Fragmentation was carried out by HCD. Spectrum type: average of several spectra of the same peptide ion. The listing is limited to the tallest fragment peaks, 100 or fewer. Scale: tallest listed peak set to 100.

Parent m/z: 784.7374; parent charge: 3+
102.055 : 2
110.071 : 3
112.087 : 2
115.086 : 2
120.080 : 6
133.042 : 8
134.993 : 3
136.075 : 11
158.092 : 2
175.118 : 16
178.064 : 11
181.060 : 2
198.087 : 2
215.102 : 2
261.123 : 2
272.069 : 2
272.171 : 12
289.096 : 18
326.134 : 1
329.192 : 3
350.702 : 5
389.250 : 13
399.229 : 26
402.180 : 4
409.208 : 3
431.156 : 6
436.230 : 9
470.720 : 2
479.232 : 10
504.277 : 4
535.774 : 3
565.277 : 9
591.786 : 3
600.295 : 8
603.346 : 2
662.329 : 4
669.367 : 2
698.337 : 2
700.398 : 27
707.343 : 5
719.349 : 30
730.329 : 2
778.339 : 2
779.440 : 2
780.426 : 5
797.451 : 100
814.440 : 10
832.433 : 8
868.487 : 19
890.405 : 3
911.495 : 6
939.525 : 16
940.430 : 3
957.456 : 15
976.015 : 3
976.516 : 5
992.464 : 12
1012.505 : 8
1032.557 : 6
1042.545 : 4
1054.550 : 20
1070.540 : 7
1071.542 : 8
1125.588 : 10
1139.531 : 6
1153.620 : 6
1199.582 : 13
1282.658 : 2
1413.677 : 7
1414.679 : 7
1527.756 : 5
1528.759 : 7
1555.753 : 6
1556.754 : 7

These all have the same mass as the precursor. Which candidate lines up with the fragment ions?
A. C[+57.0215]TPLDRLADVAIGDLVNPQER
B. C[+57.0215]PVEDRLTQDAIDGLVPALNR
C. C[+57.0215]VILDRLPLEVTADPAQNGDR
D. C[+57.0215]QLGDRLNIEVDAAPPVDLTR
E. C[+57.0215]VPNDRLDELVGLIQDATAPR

D, peptide C[+57.0215]QLGDRLNIEVDAAPPVDLTR. b and y ions matched: 1 for A, 4 for B, 1 for C, 27 for D and 3 for E.

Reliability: very strong
Fragment annotation:
102.055,imm. E
112.087,imm. R-17
133.042,a1
158.092,y1-17
175.118,y1
215.102,internal VD
272.069,b2-17
289.096,b2
350.702,y6(2+)
389.250,y3
399.229,y7(2+)
402.180,b3
409.208,internal PPVD
470.720,b8-17(2+)
479.232,b8(2+)
504.277,y4
535.774,b9(2+)
591.786,b10-17(2+)
600.295,b10(2+)
603.346,y5
698.337,b12-18(2+)
700.398,y6
707.343,b12(2+)
730.329,b6
779.440,y7-18
780.426,y7-17
797.451,y7
868.487,y8
939.525,y9
940.430,b8-17
957.456,b8
976.015,y18(2+)
976.516,y18(2+) M+1
1032.557,y19(2+)
1042.545,a9
1054.550,y10
1070.540,b9
1071.542,b9 M+1
1153.620,y11
1199.582,b10
1282.658,y12
1413.677,b12
1414.679,b12 M+1
1527.756,a14
1528.759,a14 M+1
1555.753,b14
1556.754,b14 M+1